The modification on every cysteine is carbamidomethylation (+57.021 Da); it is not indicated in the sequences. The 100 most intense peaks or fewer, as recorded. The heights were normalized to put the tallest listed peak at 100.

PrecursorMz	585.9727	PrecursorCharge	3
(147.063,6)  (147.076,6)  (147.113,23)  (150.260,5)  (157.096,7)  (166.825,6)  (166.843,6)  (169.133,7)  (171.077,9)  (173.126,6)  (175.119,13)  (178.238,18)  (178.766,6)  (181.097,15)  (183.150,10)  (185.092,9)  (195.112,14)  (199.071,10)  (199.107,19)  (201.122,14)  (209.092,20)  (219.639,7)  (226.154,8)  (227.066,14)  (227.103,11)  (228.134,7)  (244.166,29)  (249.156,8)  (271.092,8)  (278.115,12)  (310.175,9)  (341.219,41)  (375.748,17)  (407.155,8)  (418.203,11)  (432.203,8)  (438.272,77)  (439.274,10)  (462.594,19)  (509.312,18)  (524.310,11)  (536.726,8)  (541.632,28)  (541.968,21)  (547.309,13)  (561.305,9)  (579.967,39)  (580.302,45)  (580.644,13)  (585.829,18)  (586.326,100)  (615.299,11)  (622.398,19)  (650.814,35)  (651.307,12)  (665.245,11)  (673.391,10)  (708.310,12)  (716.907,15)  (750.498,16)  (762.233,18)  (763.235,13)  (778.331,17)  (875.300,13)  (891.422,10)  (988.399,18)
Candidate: QPS[Phospho]EEEIIKLAPPPK
Confidence: almost certain, 99%
Close rivals: -
Mods: phosphorylation on S3; Molecular formula: C76H127N18O27P; Precursor mass error: +6.1 ppm; Matched intensity: 46%; Cleavages seen: 7 of 14; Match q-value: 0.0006; Protein match: Astrocytic phosphoprotein PEA-15 (Pea15, Q62048); Residues: 114-128; Observed mass: 1754.896 Da; Residues the ladder does not order: Q1-I8
Annotated peaks: y4 = 438.272; p-H2O³⁺ isotope = 580.302; y3 = 341.219; p-H2O³⁺ = 579.967; b11-H2O²⁺ = 650.814; y2 = 244.166; y1 = 147.113; b2-NH3 = 209.092; y6 = 622.398; b8-H2O = 988.399; b6-H2O = 762.233; y5 = 509.312; y7²⁺ = 375.748; y13-H3PO4²⁺ = 716.907; PP internal = 195.112; b6-H2O isotope = 763.235; b11-NH3²⁺ = 651.307; b10-H2O²⁺ = 615.299; y12-H2O²⁺ = 673.391; y4 isotope = 439.274; y2-H2O = 226.154; y4²⁺ = 219.639

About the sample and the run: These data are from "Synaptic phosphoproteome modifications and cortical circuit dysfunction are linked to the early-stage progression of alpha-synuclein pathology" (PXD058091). The specimen is from Mus musculus. Experimental condition: strain: C57; material: sensorimotor cortex homogenate; treatment: monomeric alpha-synuclein (control); time: 3 months post-injection; extract: phosphopeptide enrichment (PolyMAC). Digest: trypsin. Instrument = Orbitrap Fusion Lumos; fragmentation = HCD.